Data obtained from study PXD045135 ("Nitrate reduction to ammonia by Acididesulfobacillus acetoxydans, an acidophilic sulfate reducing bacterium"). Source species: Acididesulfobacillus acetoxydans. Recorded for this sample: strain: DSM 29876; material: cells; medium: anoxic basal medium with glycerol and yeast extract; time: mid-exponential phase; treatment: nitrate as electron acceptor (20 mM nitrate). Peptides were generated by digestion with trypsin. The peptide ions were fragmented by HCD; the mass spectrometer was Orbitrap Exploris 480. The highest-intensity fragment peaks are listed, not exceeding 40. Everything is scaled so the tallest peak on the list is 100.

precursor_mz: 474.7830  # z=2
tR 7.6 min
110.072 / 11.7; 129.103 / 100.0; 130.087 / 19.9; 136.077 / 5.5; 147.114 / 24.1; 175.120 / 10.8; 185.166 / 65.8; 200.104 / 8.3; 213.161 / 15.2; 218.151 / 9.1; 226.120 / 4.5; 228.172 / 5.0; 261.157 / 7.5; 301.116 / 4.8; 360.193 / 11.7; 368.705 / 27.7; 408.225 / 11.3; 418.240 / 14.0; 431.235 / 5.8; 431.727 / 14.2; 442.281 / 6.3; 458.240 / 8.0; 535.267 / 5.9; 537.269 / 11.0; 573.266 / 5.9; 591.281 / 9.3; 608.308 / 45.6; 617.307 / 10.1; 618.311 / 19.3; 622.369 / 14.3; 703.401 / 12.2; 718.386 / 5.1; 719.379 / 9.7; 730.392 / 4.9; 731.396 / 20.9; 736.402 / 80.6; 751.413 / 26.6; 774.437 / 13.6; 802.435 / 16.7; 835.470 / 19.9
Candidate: IVKAEFNK, probability 99%
Monoisotopic mass: 947.5440 Da | Error: +7.8 ppm | Intensity explained: 67% | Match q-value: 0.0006 | Precursor neutral mass: 947.551 Da | Order taken from the database: none
Ion assignments:
y1: 147.114
y2: 261.157
y3: 408.225
y4: 537.269
y5: 608.308
y6: 736.402
y6^2: 368.705
y7: 835.470
y7^2: 418.240
b2: 213.161
y1-H2O: 129.103
y1-NH3: 130.087
y5-NH3: 591.281
y6-H2O: 718.386
y6-NH3: 719.379
y6-NH3^2: 360.193
a2: 185.166
int. VK: 228.172